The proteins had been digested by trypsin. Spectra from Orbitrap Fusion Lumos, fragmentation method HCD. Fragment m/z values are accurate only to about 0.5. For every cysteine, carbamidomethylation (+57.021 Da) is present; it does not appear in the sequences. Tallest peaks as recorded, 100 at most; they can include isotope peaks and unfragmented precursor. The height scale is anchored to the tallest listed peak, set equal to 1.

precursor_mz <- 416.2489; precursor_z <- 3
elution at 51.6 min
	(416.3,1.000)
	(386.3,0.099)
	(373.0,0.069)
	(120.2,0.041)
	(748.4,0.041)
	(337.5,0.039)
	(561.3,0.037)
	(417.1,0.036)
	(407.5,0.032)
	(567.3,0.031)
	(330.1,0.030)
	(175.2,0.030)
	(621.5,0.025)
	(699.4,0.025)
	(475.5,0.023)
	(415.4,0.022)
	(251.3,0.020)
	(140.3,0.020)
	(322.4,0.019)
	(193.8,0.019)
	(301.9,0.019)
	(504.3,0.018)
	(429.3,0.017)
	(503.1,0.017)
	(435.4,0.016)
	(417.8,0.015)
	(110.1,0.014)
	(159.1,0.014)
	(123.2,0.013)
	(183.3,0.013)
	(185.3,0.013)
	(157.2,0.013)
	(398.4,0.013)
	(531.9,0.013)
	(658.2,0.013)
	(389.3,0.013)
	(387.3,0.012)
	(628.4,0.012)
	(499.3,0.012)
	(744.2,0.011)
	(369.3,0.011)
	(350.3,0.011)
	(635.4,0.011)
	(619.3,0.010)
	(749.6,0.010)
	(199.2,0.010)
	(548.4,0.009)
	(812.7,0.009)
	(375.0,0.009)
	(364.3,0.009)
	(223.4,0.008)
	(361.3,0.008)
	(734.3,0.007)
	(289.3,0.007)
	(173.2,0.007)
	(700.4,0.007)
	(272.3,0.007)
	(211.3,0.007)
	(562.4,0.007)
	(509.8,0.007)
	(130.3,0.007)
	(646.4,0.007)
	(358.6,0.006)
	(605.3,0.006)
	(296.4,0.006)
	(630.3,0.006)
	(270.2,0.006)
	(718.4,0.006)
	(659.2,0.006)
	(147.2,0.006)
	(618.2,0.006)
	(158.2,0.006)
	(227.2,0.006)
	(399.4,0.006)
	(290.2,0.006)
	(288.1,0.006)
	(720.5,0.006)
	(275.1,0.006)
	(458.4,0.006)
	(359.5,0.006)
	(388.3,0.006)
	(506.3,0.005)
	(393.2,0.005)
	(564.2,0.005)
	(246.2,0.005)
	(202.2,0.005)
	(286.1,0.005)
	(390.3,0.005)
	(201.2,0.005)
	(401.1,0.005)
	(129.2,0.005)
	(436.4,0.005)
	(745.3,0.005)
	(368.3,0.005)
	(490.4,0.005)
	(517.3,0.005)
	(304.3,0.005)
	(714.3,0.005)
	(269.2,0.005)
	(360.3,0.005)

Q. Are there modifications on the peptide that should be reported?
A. Modifications to report: none.

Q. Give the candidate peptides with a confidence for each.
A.
- LALHLAEIPNR, probability 0.99

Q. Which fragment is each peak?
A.
| m/z | ion |
|---|---|
| 110.1 | immonium H |
| 175.2 | y1 |
| 185.3 | b2 |
| 193.8 | y3++ |
| 270.2 | a3 |
| 289.3 | y2 |
| 350.3 | y6++ |
| 369.3 | y3-NH3 |
| 375.0 | b7++ |
| 386.3 | y3 |
| 387.3 | y3 isotope |
| 435.4 | b4 |
| 436.4 | b4 isotope |
| 475.5 | y8++ |
| 499.3 | y4 |
| 531.9 | y9++ |
| 548.4 | b5 |
| 567.3 | y10++ |
| 619.3 | b6 |
| 628.4 | y5 |
| 699.4 | y6 |
| 700.4 | y6 isotope |
| 748.4 | b7 |
| 749.6 | b7 isotope |
| 812.7 | y7 |